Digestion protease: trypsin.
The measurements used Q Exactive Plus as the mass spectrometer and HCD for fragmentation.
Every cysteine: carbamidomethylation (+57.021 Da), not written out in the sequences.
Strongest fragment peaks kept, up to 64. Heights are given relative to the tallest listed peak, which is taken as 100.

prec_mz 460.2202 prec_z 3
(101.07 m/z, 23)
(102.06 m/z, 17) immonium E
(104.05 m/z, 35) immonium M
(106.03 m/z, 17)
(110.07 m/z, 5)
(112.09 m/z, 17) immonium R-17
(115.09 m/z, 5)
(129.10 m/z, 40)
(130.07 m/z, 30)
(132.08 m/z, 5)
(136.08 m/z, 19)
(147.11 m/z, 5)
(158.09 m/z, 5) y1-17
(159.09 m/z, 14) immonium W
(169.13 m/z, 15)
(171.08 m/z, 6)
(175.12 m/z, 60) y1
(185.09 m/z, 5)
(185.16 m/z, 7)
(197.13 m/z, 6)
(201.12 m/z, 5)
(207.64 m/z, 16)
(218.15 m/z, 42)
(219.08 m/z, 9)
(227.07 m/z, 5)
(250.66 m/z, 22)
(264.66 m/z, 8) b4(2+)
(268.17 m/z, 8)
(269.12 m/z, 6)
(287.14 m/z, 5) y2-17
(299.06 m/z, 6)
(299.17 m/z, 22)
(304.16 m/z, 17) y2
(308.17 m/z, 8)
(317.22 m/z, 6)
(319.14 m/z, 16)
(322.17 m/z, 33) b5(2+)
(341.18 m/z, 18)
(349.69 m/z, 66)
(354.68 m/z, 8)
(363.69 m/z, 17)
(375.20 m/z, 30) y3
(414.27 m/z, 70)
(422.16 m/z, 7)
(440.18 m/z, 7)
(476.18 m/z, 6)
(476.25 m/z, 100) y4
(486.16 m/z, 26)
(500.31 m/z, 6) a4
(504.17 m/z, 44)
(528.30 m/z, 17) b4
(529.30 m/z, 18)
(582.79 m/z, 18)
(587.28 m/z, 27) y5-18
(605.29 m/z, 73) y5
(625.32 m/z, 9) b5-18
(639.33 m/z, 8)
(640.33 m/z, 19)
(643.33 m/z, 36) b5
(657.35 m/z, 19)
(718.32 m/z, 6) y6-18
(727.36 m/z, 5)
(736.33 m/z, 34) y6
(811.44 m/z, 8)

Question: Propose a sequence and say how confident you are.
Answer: RKGWDMETAER
ID confidence: 0.90

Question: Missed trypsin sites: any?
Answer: The enzyme failed to cut after R1 and K2, giving a count of 2.

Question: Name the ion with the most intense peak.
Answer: It is y4 at m/z 476.25: the last 4 residues (TAER), charge 1+.

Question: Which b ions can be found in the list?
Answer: b4 and b5.

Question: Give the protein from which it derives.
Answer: Methionine synthase (CCNA_02221, A0A0H3CA50), residues 870 to 880.